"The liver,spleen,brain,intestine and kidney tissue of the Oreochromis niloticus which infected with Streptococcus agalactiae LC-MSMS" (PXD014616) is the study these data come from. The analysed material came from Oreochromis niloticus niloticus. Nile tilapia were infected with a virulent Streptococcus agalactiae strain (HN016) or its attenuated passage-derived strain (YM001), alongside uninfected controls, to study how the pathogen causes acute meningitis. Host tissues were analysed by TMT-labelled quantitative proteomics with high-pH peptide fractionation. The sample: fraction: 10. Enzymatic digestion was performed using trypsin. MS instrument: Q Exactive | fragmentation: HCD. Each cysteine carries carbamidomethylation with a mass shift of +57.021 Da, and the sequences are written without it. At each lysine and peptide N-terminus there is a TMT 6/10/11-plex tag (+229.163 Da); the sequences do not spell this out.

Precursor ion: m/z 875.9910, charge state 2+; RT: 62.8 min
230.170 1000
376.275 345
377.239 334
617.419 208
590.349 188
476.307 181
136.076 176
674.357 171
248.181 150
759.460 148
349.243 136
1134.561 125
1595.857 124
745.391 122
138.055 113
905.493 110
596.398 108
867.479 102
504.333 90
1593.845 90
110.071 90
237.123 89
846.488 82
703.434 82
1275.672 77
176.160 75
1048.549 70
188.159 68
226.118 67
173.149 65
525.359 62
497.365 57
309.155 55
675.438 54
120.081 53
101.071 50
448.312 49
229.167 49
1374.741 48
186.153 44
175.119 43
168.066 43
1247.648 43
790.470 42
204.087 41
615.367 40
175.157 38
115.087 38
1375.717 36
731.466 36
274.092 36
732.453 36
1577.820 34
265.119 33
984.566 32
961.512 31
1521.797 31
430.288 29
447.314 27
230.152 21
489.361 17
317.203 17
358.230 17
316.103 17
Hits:
1. FVNLSDNDLQK, probability 0.99
Formula: C72[13C]8H129N17[15N]2O24
Monoisotopic mass: 1749.9667 Da
Share of listed intensity explained: 58%
Cleavages seen: 9 of 10
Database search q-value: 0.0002
Species: Oreochromis niloticus
Order taken from the database: N7-D8
Assignments:
- tag ion, 230.170
- y(1), 376.275
- b(1), 377.239
- y(3), 617.419
- b(3), 590.349
- b(2), 476.307
- a(1), 349.243
- b(8), 1134.561
- b(6), 905.493
- parent-NH3++, 867.479
- y(2), 504.333
- y(5), 846.488
- b(4), 703.434
- y(9), 1275.672
- y(7), 1048.549
- a(4), 675.438
- imm(F), 120.081
- imm(Q), 101.071
- a(2), 448.312
- y(10), 1374.741
- b(9), 1247.648
- b(5), 790.470
- b(10), 1375.717
- y(6), 961.512